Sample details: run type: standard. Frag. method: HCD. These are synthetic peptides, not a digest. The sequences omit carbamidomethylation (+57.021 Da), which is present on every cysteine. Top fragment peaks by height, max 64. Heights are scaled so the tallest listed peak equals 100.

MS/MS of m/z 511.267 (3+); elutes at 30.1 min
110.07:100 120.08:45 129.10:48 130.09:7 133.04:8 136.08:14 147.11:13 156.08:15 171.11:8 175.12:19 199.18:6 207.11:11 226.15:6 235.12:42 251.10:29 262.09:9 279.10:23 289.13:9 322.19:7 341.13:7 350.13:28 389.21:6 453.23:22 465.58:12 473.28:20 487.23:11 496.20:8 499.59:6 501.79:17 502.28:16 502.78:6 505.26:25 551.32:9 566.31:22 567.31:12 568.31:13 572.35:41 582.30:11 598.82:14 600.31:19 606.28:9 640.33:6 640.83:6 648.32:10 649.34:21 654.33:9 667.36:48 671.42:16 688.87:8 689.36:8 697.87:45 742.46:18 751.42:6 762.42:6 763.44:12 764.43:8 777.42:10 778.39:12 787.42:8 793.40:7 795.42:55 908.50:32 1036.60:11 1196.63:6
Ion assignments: 175.12 (y1) | 322.19 (y2) | 453.23 (y3) | 566.31 (y4) | 667.36 (y5) | 795.42 (y6) | 908.50 (y7) | 1036.60 (y8) | 1196.63 (y9) | 598.82 (y9++) | 649.34 (y10++) | 697.87 (y11++) | 465.58 (y11+++) | 235.12 (b2) | 496.20 (b4) | 778.39 (y6-NH3) | 389.21 (y6-H2O++) | 640.33 (y10-H2O++) | 640.83 (y10-NH3++) | 688.87 (y11-H2O++) | 689.36 (y11-NH3++) | 606.28 (b5-H2O) | 505.26 (precursor-H2O+++) | 262.09 (internal-TC) | 289.13 (internal-CK) | 487.23 (internal-PTCK) | 110.07 (Imm-H) | 120.08 (Imm-F) | 133.04 (Imm-C(cam))
Best match: HPTCKIQTLMFR (near certain)
Measured neutral mass: 1530.779 Da
Residues the ladder does not order: none